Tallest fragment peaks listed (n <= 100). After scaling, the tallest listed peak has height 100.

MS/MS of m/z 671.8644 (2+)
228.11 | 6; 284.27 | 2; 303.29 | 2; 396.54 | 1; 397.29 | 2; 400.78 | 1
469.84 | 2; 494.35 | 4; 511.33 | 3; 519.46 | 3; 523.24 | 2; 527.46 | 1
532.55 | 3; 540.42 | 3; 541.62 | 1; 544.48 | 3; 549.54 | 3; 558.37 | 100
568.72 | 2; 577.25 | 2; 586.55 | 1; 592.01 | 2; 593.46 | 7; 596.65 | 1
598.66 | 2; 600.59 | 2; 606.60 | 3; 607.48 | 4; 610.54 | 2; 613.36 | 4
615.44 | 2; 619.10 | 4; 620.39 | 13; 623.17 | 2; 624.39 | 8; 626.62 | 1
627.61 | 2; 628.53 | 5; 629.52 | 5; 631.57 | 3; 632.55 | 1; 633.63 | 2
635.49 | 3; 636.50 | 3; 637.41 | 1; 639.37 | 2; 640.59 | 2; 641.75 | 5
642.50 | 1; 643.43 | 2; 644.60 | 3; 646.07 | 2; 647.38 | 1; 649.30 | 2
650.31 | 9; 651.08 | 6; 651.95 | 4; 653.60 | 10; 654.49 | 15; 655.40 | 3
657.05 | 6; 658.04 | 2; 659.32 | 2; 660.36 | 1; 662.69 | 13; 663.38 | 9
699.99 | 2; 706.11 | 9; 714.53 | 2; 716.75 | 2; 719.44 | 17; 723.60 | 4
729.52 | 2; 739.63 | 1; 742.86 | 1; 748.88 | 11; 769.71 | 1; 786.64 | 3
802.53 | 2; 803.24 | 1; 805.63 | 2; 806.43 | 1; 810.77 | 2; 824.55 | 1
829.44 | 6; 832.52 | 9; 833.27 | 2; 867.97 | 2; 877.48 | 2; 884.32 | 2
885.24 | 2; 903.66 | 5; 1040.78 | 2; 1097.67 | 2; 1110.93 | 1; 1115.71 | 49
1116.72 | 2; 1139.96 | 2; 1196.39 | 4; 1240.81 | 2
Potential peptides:
#1 LNPDAIVTTDGVK (confidence 99%)
Monoisotopic mass: 1341.7140 Da
Precursor mass error: +0.2 ppm
Matched intensity: 49%
Bond coverage: 7 of 12
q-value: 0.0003
Taxon: Bacillus subtilis
Precursor neutral mass: 1341.714 Da
Residues the ladder does not order: P3-D4, T9-K13
Peak identities: 558.37 -> y11²⁺, 1115.71 -> y11, 719.44 -> y7, 662.69 -> precursor-H2O²⁺, 620.39 -> y6, 832.52 -> y8, 624.39 -> b6, 228.11 -> b2, 903.66 -> y9, 494.35 -> b5-NH3, 723.60 -> b7, 519.46 -> y5, 511.33 -> b5, 615.44 -> y12²⁺, 1116.72 -> y11 isotope

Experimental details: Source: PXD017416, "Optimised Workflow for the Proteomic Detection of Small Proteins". Organism of origin: Bacillus subtilis subsp. subtilis str. 168. Recorded for this sample: strain: 168 trp+; material: cells; extract: Lys-C digest; method: LTQ Orbitrap Elite, CID. Fragmentation was done with CID. Fragment masses are of low resolution, good to about 0.5 m/z.